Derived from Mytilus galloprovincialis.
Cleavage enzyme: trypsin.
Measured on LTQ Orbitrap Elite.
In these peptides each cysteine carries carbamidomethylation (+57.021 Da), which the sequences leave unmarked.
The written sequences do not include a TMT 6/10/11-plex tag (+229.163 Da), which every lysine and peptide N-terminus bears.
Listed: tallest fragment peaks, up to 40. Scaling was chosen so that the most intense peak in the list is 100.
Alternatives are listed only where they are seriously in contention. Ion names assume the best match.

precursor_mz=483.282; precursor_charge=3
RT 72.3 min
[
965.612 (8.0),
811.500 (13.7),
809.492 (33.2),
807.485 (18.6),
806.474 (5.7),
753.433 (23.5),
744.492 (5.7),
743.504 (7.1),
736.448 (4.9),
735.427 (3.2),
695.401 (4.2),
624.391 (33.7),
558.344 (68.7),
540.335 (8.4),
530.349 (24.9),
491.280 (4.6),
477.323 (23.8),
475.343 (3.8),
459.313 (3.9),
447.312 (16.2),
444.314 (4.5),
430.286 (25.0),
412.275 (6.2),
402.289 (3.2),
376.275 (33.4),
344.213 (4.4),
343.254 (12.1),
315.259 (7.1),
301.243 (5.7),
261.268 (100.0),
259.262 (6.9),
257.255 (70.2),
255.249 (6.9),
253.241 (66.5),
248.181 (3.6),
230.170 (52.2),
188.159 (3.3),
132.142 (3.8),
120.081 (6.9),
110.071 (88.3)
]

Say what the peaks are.
110.071 is H immonium | 120.081 is F immonium | 230.170 is intact tag | 315.259 is a(1) | 343.254 is b(1) | 376.275 is y(1) | 402.289 is a(2) | 412.275 is b(2)-18 | 430.286 is b(2) | 459.313 is y(2)-18 | 477.323 is y(2) | 530.349 is a(3) | 540.335 is b(3)-18 | 558.344 is b(3) | 624.391 is y(3) | 695.401 is b(4) | 735.427 is y(4)-18 | 753.433 is y(4)

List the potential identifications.
ISQHEFTK, secure

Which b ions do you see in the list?
b1, b2, b3 and b4.

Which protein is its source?
SMP-30/Gluconolactonase/LRE-like region domain-containing protein (MGAL_10B031024, A0A8B6E582), residues 9 to 16.

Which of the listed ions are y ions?
y1, y2, y3 and y4.

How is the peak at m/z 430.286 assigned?
The ion at m/z 430.286 is b(2), corresponding to the first 2 residues (IS), charge 1+.